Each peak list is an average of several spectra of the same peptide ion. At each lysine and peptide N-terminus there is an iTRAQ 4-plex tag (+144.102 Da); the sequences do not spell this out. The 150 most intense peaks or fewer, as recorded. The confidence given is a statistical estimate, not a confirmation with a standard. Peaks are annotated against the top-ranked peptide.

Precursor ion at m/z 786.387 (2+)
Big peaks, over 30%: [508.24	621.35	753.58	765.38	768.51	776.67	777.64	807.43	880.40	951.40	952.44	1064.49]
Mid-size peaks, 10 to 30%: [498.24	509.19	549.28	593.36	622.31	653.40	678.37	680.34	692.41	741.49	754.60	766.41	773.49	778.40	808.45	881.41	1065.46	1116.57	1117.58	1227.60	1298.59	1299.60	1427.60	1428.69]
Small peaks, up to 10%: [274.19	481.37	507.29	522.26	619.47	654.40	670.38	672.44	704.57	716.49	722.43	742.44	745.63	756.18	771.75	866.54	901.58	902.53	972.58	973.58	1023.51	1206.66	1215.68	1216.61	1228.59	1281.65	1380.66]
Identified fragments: 549.28 y5, 678.37 y6 +E, 765.38 y7 +S, 880.40 y8 +D, 951.40 y9 +A, 1064.49 y10 +I, 1227.60 y11 +Y, 1298.59 y12 +A, 274.19 b1 +E, 508.24 b3 +AY, 621.35 b4 +I, 692.41 b5 +A, 807.43 b6 +D, 1023.51 b8 +SE, 1281.65 y12-NH3, 1380.66 b12-NH3, 593.36 a4, 777.64 prec-H2O++, 509.19 b3 isotope, 622.31 b4 isotope, 766.41 y7 isotope, 808.45 b6 isotope, 881.41 y8 isotope, 952.44 y9 isotope, 1065.46 y10 isotope, 1228.59 y11 isotope, 1299.60 y12 isotope
Match: EAYIADSESSSIR (prob. 0.99)
PTMs: only the fixed ones; Molecular formula: C63[13C]3H106N17[15N]O26; Explained intensity: 64%; Protein match: Protein SUPPRESSOR OF QUENCHING 1, chloroplastic (SOQ1, Q8VZ10); Order not shown by the fragments: S9-R13

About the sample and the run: Material from Arabidopsis thaliana was analysed. Fragmentation method: CID. MS2 resolution: low (0.5 m/z tolerance).